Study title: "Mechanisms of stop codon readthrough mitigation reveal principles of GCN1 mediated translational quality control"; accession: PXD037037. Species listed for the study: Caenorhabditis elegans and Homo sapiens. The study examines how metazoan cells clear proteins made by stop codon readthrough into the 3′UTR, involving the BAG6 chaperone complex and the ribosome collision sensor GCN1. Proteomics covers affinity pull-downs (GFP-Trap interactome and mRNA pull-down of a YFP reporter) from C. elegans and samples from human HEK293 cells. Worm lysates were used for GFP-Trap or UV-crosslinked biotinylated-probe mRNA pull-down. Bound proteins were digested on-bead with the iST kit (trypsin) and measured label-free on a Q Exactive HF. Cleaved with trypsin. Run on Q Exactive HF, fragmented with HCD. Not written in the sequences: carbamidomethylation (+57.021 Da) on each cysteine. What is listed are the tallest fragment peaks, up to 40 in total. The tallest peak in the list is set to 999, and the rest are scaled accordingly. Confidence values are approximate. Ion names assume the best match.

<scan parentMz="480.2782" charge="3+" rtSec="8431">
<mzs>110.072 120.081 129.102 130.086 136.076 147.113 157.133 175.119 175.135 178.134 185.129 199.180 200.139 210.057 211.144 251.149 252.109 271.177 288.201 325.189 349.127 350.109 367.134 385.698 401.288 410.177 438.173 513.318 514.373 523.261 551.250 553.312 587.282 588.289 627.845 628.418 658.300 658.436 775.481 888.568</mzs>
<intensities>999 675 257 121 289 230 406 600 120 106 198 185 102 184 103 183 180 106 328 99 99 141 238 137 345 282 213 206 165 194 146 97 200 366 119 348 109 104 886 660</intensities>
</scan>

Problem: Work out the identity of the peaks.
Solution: [(175.119, "y1 +R"), (288.201, "y2 +I"), (401.288, "y3 +L"), (514.373, "y4 +L"), (628.418, "y5 +N"), (775.481, "y6 +F"), (888.568, "y7 +L"), (513.318, "y8^2+ +H"), (185.129, "b2 +LA"), (271.177, "y2-NH3"), (157.133, "a2"), (251.149, "internal-HL"), (252.109, "internal-NH"), (367.134, "internal-DNH"), (438.173, "internal-ADNH"), (110.072, "immonium H"), (120.081, "immonium F")]

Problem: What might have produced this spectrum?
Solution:
- LADNHLFNLLIR | firm, 99%

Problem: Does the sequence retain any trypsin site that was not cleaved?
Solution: Count: 0.

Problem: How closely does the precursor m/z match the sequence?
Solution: The error is +2.5 ppm, given a calculated m/z of 480.2770.

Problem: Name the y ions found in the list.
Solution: y1, y2, y3, y4, y5, y6, y7 and y8.

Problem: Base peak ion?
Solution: m/z 110.072 represents immonium H, namely the immonium ion of histidine.